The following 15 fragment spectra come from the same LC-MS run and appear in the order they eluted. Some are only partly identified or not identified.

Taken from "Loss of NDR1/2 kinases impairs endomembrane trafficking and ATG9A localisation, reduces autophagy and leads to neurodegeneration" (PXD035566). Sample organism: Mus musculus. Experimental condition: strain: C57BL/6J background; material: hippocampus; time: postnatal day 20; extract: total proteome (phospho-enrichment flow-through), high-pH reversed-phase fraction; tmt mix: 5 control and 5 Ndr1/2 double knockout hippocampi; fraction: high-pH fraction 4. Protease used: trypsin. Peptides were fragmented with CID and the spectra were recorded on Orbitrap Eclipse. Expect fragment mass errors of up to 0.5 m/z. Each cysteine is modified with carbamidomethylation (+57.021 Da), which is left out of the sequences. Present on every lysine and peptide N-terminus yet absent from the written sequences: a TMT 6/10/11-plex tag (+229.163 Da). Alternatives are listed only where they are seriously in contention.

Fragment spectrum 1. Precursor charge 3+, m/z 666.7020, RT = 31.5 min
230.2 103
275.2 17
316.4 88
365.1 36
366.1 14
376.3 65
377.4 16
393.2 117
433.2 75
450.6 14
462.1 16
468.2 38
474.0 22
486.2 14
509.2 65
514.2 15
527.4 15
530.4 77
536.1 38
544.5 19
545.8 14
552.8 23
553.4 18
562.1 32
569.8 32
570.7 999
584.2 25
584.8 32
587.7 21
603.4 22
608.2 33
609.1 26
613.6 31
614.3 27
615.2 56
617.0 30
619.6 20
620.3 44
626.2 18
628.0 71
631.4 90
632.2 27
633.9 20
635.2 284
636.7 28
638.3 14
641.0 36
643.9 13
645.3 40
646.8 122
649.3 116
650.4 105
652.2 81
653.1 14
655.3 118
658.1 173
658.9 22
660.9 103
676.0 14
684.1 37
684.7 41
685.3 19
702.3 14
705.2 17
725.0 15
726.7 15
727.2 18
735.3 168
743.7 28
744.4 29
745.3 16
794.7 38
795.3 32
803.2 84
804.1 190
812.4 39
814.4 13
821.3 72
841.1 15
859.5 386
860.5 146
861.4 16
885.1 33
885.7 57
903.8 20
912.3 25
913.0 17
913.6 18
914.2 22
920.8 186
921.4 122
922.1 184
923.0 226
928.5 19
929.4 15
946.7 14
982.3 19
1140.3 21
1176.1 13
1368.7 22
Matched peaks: {"y1": 376.3, "y8 2+": 570.7, "y9 2+": 628.0, "y11 2+": 735.3, "b1": 393.2, "b2": 530.4, "b4": 744.4, "b5": 859.5, "a3": 603.4, "b3 2+ or y3 2+": 316.4, "y3 or b3": 631.4, "b12-H2O 2+ or y12 2+": 803.2, "parent-H2O 3+": 660.9, "y1 13C": 377.4, "b4 13C": 745.3, "b5 13C": 860.5}
Sequence: YHTIN(deam)GHNAEVRK 90%; YHTINGHN(deam)AEVRK 5%
Protein match: Heterogeneous nuclear ribonucleoproteins A2/B1 (Hnrnpa2b1, O88569) | Position in protein: 174-186 | Taxon: Mus musculus

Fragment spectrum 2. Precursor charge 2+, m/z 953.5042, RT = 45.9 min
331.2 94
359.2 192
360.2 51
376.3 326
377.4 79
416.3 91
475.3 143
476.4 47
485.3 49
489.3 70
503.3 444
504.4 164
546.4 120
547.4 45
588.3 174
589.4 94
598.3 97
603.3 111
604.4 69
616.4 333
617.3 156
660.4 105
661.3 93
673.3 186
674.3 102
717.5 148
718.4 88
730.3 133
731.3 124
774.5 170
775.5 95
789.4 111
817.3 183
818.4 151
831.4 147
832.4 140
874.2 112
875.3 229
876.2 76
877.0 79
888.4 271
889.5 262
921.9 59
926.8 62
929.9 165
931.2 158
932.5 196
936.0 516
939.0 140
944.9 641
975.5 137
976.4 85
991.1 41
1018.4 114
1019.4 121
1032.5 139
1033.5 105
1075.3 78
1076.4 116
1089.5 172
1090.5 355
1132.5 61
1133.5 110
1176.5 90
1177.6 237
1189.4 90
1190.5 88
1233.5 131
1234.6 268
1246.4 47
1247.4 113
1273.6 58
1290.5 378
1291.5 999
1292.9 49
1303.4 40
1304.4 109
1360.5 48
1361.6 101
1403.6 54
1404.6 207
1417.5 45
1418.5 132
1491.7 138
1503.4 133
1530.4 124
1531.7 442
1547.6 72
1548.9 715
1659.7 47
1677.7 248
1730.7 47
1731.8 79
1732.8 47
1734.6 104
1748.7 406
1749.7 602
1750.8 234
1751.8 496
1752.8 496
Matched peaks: {"y1": 376.3, "y2": 489.3, "y3": 546.4, "y4": 603.3, "y5": 660.4, "y6": 717.5, "y8": 831.4, "y9": 888.4, "y10": 975.5, "y11": 1032.5, "y12": 1089.5, "y13": 1176.5, "y14": 1233.5, "y15": 1290.5, "y16": 1403.6, "b1": 359.2, "b2": 416.3, "b3": 503.3, "b4": 616.4, "b5": 673.3, "b6": 730.3, "b7": 817.3, "b10": 1018.4, "b12": 1132.5, "b13": 1189.4, "b14": 1246.4, "b17": 1417.5, "y15-NH3": 1273.6, "b3-H2O": 485.3, "b4-H2O": 598.3, "a1": 331.2, "a3": 475.3, "a4": 588.3, "a7": 789.4, "y7 or y18 2+": 774.5, "parent-H2O 2+": 944.9, "b1 13C": 360.2, "y1 13C": 377.4, "b3 13C": 504.4, "y3 13C": 547.4, "b5 13C": 674.3, "y6 13C": 718.4, "y10 13C": 976.4, "y11 13C": 1033.5}
Sequence: EGSIGGSGGSGGGGGGGLK 99%
Protein match: Ras/Rap GTPase-activating protein SynGAP (Syngap1, F6SEU4) | Position in protein: 1109-1127 | Taxon: Mus musculus

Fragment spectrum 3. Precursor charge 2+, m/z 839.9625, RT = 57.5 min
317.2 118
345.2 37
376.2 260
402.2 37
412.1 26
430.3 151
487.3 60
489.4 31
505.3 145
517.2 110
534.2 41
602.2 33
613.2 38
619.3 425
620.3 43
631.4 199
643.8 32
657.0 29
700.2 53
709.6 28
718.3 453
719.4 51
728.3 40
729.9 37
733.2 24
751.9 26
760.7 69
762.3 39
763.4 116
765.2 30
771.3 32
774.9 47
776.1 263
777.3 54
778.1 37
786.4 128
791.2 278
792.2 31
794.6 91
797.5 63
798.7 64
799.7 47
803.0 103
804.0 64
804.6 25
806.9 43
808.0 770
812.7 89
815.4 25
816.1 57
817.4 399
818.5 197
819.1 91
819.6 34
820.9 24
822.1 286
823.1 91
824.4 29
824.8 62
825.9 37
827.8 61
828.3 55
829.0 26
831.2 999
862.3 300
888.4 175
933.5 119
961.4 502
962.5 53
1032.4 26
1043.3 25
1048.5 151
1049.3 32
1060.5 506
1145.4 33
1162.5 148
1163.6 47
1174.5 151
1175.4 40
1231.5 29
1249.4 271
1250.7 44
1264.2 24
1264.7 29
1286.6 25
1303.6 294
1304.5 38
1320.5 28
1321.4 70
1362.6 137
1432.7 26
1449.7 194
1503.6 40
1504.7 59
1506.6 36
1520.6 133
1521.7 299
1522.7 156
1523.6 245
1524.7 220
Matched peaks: {"y1": 376.2, "y2": 505.3, "y3": 619.3, "y4": 718.3, "y5": 817.4, "y6": 888.4, "y7": 1048.5, "y8": 1162.5, "y9": 1249.4, "y10": 1362.6, "b1": 317.2, "b2": 430.3, "b3": 517.2, "b4": 631.4, "b5": 791.2, "b6": 862.3, "b7": 961.4, "b8": 1060.5, "b9": 1174.5, "b10": 1303.6, "y2-H2O": 487.3, "y3-NH3": 602.2, "y4-H2O": 700.2, "y8-NH3": 1145.4, "y9-H2O": 1231.5, "b2-H2O": 412.1, "b4-H2O": 613.2, "b10-NH3": 1286.6, "a2": 402.2, "a7": 933.5, "parent-H2O 2+": 831.2, "y3 13C": 620.3, "y4 13C": 719.4, "b5 13C": 792.2, "y5 13C": 818.5, "b7 13C": 962.5, "y7 13C": 1049.3, "y8 13C": 1163.6, "b9 13C": 1175.4, "b10 13C": 1304.5}
Sequence: SLSNCAVVNEK 99%
Protein match: Vesicle-fusing ATPase (Nsf, P46460) | Position in protein: 17-27 | Taxon: Mus musculus

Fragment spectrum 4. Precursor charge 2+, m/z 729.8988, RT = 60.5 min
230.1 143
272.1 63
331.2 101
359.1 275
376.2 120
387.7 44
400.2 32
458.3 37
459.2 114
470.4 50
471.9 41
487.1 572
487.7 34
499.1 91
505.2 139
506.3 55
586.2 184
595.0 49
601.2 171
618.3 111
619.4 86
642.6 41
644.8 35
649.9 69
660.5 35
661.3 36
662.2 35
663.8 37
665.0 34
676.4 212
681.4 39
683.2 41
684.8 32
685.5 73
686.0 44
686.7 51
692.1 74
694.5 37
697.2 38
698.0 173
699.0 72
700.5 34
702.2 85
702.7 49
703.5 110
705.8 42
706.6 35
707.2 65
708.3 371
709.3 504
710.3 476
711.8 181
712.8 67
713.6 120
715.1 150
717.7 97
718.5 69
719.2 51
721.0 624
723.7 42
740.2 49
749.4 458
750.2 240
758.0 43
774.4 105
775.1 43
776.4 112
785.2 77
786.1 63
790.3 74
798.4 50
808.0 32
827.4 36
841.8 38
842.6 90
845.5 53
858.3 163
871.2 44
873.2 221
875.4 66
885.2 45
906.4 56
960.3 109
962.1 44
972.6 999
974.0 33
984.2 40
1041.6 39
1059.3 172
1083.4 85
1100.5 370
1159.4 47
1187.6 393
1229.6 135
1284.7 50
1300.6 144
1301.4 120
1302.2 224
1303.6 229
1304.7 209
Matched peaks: {"y2": 272.1, "y3": 400.2, "y4": 499.1, "y5": 586.2, "y7": 875.4, "y8": 972.6, "y9": 1100.5, "b1": 359.1, "b2": 487.1, "b4": 774.4, "b5": 873.2, "b6": 960.3, "b7": 1059.3, "b8": 1187.6, "b9": 1284.7, "y7-NH3": 858.3, "y9-NH3": 1083.4, "b7-H2O": 1041.6, "a1": 331.2, "a2": 459.2, "parent-H2O 2+": 721.0}
Sequence: EQPW(kyn)VSVQPR 90%
Protein match: Cytoplasmic dynein 1 heavy chain 1 (Dync1h1, Q9JHU4) | Position in protein: 1346-1355 | Taxon: Mus musculus

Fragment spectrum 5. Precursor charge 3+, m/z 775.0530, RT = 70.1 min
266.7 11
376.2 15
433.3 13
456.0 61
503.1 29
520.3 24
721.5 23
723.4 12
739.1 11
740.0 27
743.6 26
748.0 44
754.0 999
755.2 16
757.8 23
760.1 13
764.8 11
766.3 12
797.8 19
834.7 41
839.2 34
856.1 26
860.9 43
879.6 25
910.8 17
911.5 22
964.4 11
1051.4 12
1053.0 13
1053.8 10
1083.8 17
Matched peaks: {"y4 2+": 456.0, "b3": 503.1}
Sequence: GTDIM(ox)YTGTLDCW(diox)RK 30%

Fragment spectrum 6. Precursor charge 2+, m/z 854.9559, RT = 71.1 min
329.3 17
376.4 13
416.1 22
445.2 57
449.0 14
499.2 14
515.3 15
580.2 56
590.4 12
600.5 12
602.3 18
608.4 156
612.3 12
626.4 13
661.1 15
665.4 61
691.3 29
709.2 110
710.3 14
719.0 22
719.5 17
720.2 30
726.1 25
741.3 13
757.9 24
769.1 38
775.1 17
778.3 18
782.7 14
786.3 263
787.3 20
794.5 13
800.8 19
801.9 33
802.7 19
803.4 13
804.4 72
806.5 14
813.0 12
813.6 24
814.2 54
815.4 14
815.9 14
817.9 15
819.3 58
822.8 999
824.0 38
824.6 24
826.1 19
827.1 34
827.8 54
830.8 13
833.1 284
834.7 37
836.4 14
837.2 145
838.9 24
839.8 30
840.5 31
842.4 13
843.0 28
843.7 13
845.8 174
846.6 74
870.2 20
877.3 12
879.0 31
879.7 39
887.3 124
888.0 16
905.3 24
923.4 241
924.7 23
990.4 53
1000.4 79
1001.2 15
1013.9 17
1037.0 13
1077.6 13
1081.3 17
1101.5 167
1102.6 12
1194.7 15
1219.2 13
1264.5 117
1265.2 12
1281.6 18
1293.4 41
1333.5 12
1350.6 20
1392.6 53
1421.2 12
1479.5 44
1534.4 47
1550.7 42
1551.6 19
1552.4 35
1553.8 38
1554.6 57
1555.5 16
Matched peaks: -
Sequence: unknown

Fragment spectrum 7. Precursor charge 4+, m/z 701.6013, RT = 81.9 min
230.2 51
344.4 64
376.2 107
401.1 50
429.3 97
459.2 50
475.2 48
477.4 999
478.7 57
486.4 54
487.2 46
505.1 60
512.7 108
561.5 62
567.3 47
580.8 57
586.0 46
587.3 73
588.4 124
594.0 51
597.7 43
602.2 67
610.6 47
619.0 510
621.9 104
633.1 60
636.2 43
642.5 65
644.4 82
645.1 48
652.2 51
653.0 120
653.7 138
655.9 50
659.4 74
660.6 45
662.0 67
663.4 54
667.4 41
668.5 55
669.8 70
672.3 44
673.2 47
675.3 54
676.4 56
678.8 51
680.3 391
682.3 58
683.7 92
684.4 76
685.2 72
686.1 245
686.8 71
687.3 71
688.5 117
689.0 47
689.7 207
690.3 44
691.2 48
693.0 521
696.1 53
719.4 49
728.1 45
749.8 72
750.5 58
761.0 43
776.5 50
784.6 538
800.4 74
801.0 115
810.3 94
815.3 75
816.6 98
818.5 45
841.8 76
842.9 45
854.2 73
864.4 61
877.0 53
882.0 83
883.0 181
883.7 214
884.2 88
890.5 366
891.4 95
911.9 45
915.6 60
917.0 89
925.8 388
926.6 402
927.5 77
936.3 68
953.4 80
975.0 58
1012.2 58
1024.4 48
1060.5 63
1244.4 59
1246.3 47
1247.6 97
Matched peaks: {"y1": 376.2, "y8 2+": 653.7, "y10 2+": 784.6, "y12 2+": 890.5, "y13 2+": 925.8, "b6": 953.4, "b6 2+": 477.4, "b7": 1024.4, "b7 2+": 512.7, "b9 2+": 619.0, "b18 3+": 810.3, "y13-H2O 2+": 917.0, "b10-H2O 2+ or b10-NH3 2+": 683.7}
Sequence: RYTMGDAPDFDRSQW(ox)LNEK 70%

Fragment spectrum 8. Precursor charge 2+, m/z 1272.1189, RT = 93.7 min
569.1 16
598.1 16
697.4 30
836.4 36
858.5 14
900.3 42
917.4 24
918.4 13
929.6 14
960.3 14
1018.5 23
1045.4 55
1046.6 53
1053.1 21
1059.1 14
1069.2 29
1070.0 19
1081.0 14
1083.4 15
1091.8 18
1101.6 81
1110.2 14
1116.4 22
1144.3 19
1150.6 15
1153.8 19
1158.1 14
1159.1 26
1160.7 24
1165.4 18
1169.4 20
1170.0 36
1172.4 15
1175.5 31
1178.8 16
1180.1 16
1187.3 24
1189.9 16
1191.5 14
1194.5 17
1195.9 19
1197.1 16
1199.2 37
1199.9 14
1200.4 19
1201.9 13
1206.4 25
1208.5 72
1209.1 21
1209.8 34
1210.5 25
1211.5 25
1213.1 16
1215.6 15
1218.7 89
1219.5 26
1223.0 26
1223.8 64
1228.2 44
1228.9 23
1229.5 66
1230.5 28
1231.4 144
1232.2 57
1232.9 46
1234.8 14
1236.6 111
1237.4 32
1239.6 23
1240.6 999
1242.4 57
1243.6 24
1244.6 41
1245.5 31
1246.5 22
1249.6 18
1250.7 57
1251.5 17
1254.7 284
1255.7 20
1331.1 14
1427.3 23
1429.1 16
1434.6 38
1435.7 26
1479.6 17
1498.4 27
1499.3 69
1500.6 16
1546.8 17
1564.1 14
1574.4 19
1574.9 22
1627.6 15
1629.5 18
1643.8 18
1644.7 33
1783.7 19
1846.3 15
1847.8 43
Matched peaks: {"y7": 900.3, "y9": 1116.4, "y10": 1187.3, "b5": 697.4, "b7": 917.4, "b8": 1045.4, "b16": 1847.8, "y10-H2O": 1169.4, "b7 13C": 918.4}
Sequence: IPSAVGYQPTLATDM(ox)GTM(diox)QER 35%

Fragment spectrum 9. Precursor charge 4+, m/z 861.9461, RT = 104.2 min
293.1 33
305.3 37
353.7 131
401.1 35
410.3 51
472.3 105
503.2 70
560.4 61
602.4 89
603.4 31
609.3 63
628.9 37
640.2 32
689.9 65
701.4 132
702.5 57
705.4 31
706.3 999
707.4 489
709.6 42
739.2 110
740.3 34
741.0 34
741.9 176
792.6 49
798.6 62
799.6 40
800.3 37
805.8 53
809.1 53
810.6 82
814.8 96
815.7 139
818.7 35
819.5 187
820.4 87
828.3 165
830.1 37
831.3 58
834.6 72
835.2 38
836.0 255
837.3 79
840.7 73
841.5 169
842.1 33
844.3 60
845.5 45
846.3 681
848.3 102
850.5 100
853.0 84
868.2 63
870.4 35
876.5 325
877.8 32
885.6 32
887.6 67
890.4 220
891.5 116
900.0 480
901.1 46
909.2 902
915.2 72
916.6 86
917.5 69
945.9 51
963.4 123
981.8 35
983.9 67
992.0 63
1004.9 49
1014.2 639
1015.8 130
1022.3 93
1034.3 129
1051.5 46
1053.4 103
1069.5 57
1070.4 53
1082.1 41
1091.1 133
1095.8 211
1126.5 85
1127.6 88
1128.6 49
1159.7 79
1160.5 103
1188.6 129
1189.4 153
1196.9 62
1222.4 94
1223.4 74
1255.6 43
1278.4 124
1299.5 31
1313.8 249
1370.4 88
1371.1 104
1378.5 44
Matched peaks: -
Sequence: no confident match

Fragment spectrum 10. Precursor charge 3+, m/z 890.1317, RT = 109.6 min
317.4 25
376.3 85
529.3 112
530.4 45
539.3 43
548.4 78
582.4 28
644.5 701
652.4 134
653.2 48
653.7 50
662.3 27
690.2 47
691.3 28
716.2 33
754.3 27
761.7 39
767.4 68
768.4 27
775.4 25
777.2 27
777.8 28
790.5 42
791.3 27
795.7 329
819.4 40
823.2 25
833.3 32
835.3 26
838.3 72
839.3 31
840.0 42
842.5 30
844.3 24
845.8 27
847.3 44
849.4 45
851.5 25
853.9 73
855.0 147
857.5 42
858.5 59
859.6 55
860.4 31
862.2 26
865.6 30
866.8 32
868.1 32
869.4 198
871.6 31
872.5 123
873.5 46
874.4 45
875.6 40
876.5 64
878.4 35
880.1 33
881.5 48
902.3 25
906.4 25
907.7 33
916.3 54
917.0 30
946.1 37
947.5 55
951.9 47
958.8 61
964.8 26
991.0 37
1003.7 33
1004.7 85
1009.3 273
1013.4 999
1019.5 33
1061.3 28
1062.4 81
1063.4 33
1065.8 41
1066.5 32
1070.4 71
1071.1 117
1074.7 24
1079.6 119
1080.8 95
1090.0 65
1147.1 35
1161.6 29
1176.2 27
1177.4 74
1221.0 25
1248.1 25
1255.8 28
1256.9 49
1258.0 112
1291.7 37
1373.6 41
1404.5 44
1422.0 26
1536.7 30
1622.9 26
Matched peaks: {"y1": 376.3, "y2": 539.3, "y3": 652.4, "y4": 767.4, "y7": 1079.6, "y9": 1291.7, "y15 2+": 1013.4, "b3": 529.3, "b4": 644.5, "b6": 844.3, "b12 2+": 795.7, "b16 2+": 1009.3, "b18 2+": 1147.1, "y7-NH3 or y16-NH3 2+": 1062.4, "b3 13C": 530.4, "y3 13C": 653.2, "y4 13C": 768.4, "y7 13C": 1080.8}
Sequence: SPDDP(ox)SRYITPDQLADLYK 70%

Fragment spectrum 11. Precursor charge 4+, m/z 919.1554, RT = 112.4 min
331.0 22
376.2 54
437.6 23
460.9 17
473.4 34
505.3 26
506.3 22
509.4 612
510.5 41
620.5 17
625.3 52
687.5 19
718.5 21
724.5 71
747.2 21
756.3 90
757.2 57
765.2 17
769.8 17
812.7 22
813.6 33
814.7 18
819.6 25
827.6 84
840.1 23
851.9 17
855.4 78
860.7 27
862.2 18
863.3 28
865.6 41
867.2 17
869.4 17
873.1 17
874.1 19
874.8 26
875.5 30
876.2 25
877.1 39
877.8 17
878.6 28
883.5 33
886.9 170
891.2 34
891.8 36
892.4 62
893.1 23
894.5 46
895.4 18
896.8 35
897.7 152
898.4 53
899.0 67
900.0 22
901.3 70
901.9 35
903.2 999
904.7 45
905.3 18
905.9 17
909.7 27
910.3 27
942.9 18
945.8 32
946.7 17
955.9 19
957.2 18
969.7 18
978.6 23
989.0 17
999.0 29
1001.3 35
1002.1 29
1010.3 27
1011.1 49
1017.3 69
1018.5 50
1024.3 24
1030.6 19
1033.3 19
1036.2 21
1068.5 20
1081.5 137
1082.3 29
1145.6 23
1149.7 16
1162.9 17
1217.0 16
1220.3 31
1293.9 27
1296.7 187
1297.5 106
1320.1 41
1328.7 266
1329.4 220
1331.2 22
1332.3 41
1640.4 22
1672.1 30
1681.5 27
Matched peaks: {"y6": 855.4, "y12 2+": 756.3, "y21 2+": 1328.7, "b7 2+": 509.4, "b12 2+": 827.6, "b16 2+": 1081.5}
Sequence: GRAQPYDPNFYDETYDYGGFTMM(ox)FDDRR with an M+1 precursor 75%; GRAQPYDPNFYDETYDYGGFTM(ox)MFDDRR with an M+1 precursor 20%
Protein match: Heterogeneous nuclear ribonucleoprotein K (Hnrnpk, P61979) | Position in protein: 220-247 | Taxon: Mus musculus

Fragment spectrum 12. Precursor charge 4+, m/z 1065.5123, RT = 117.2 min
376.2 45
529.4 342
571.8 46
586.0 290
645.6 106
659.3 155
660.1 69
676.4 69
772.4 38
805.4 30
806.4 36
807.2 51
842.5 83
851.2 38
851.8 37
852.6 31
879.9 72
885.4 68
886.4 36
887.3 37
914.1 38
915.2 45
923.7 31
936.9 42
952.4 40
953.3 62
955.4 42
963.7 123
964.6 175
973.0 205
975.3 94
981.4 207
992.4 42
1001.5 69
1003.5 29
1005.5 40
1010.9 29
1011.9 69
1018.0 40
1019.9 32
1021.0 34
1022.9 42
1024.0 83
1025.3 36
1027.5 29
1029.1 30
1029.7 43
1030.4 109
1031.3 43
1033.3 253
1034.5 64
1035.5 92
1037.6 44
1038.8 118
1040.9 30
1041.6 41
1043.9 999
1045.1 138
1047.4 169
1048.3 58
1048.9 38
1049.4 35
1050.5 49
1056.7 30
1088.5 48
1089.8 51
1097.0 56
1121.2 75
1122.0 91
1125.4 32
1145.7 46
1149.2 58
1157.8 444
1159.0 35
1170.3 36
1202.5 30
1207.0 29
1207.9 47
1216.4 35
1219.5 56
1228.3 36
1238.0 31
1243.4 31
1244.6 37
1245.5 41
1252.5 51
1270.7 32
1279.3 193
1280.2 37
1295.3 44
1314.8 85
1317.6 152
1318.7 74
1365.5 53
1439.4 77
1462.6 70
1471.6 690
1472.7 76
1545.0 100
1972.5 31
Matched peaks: {"y1": 376.2, "y7": 1088.5, "y8": 1145.7, "y18 2+": 1157.8, "y19 2+": 1207.0, "y21 2+": 1279.3, "y22 2+": 1314.8, "y25 2+": 1471.6, "y25 3+": 981.4, "y26 2+": 1545.0, "b4": 676.4, "b8 2+": 586.0, "b9": 1317.6, "b9 2+": 659.3, "b16 2+": 973.0, "b26 3+": 1038.8, "y25-H2O 3+": 975.3, "b3 or b7 2+": 529.4, "y5-NH3 or b13-H2O 2+": 842.5, "y26 3+ or y15 2+": 1030.4, "b9 13C": 1318.7}
Sequence: AVEFHEDLFPDTAGSVPASDAHM(ox)WWAGDNQQVQK with an M+1 precursor 40%; AVEFHEDLFPDTAGSVPASDAHMW(ox)WAGDNQQVQK with an M+1 precursor 25%; AVEFHEDLFPDTAGSVPASDAHMWW(ox)AGDNQQVQK with an M+1 precursor 25%
Protein match: Coronin-7 (Coro7, Q9D2V7) | Position in protein: 349-382 | Taxon: Mus musculus

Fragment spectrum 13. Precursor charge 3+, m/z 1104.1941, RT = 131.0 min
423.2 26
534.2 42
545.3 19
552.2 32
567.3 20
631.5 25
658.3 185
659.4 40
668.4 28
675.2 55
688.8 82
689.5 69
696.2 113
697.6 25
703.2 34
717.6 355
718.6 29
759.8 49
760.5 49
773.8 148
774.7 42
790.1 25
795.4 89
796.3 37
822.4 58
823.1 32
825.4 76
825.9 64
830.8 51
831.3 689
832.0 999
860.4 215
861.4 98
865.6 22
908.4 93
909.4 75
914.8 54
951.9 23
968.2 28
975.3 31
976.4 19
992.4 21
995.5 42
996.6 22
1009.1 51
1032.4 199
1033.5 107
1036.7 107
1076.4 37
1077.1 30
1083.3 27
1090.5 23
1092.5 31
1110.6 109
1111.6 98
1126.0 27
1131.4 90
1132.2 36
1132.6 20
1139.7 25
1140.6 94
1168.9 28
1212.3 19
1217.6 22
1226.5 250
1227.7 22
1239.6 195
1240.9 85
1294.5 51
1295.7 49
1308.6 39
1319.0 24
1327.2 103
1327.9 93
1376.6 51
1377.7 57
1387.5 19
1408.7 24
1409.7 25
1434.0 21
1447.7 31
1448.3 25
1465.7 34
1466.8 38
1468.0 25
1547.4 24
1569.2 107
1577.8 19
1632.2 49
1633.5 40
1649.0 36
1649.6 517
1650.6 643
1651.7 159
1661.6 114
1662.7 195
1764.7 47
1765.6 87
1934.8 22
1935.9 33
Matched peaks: {"y4": 545.3, "y5": 658.3, "y7": 860.4, "y9": 1032.4, "y10": 1131.4, "y11": 1294.5, "y12": 1408.7, "y13": 1465.7, "y15": 1649.6, "y15 2+": 825.4, "y16": 1764.7, "y18": 1934.8, "y19 2+": 1036.7, "b2": 567.3, "b3": 696.2, "b4": 795.4, "b5": 908.4, "b6": 995.5, "b7": 1110.6, "b8": 1239.6, "b9": 1376.6, "b9 2+": 688.8, "b10 2+": 717.6, "b11 2+": 773.8, "b12": 1661.6, "b12 2+": 831.3, "b15 2+": 951.9, "b16 2+": 1009.1, "b17 2+": 1090.5, "b20 2+": 1226.5, "b22 2+": 1327.2, "a3": 668.4, "y5 13C": 659.4, "b4 13C": 796.3, "y7 13C": 861.4, "b6 13C": 996.6, "y9 13C": 1033.5, "y11 13C": 1295.7, "y12 13C": 1409.7, "y13 13C": 1466.8, "y15 13C": 1650.6}
Sequence: FW(kyn)EVISDEHGIDPSGNYVGDSDLQLER 90%
Protein match: Tubulin beta-3 chain (Tubb3, Q9ERD7) | Position in protein: 20-46 | Taxon: Mus musculus

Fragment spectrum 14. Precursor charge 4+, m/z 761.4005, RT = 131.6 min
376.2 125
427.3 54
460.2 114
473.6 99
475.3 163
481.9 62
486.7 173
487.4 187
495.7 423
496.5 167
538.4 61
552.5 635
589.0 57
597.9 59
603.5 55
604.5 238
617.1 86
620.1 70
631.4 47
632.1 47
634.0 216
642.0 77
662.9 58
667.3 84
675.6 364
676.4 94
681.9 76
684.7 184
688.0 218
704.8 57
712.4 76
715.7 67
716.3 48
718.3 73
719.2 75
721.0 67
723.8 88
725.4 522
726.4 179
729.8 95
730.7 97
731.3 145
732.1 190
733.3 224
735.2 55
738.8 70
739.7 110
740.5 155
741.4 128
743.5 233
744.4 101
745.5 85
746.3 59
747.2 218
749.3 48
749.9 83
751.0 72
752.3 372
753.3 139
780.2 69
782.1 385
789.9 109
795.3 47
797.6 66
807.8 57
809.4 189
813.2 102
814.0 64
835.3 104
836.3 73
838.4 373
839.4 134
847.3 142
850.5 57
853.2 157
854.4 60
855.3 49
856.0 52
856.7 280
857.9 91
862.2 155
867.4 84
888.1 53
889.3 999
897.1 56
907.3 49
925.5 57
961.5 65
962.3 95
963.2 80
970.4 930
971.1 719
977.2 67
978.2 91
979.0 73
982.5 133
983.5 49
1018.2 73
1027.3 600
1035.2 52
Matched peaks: -
Sequence: unassigned

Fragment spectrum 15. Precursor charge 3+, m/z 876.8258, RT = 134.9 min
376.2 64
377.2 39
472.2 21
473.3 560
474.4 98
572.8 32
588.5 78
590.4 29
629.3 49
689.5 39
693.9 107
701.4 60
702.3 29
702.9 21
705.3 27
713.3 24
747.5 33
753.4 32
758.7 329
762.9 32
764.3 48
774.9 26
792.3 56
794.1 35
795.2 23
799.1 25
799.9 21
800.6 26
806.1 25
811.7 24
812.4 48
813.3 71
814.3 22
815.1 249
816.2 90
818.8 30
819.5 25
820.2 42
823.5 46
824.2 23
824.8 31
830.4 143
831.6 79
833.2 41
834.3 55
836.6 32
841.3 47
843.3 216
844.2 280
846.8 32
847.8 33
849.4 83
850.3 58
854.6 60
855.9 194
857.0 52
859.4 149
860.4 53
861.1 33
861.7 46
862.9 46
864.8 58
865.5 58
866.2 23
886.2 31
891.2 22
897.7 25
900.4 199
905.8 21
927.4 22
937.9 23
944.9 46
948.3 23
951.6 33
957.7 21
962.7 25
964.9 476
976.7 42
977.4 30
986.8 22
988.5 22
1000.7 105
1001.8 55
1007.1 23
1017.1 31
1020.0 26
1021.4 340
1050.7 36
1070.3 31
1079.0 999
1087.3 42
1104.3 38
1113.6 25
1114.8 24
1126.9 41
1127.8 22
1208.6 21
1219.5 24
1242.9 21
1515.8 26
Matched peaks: {"y1": 376.2, "y2": 473.3, "y4": 701.4, "y5": 830.4, "y8": 1113.6, "b5": 859.4, "b10 2+": 693.9, "b11": 1515.8, "b11 2+": 758.7, "b12 2+": 815.1, "b13 2+": 843.3, "b14 2+": 900.4, "b15 2+": 964.9, "b16 2+": 1021.4, "b17 2+": 1079.0, "y5-H2O": 812.4, "y2 13C": 474.4, "y4 13C": 702.3, "y5 13C": 831.6, "b5 13C": 860.4}
Sequence: RPFTQN(deam)LGLEELGIELDPK 65%; RPFTQ(deam)NLGLEELGIELDPK 35%
Protein match: Dihydrolipoyl dehydrogenase, mitochondrial (Dld, O08749) | Position in protein: 316-334 | Taxon: Mus musculus